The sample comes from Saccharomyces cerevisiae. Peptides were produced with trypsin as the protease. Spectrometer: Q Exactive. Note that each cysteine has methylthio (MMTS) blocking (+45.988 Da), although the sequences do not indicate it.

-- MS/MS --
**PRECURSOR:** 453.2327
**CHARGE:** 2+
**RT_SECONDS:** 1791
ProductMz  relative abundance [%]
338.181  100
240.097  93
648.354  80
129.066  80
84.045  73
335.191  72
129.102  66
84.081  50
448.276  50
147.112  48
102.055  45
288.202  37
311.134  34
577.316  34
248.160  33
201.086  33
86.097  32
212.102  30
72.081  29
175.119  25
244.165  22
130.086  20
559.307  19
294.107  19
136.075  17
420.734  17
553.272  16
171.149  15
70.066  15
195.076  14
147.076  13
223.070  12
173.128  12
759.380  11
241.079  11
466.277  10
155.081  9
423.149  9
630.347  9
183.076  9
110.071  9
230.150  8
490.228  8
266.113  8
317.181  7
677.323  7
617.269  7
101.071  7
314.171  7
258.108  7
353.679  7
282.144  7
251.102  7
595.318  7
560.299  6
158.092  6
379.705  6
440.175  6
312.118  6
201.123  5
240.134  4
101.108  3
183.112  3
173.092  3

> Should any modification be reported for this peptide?
No, there is none to report.

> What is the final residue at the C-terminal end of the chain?
Lysine (K)

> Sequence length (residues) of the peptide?
Residues: 8.

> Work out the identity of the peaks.
147.112,y1+
248.160,y2+
335.191,y3+
448.276,y4+
577.316,y5+
648.354,y6+
258.108,b2+
129.102,y1-H2O+
130.086,y1-NH3+
230.150,y2-H2O+
317.181,y3-H2O+
559.307,y5-H2O+
630.347,y6-H2O+
759.380,y7-NH3+
379.705,y7-H2O++
240.097,b2-H2O+
241.079,b2-NH3+
311.134,b3-H2O+
312.118,b3-NH3+
440.175,b4-H2O+
102.055,a1+
173.092,int AE-CO
173.128,int LS-CO
183.076,int AE-H2O
183.112,int LS-H2O
201.086,int AE
201.123,int LS
314.171,int AEL
84.045,imm. E-H2O
84.081,imm. K-NH3
86.097,imm. L/I
101.071,imm. Q
101.108,imm. K

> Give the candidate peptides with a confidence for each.
1. EQAELSTK 99%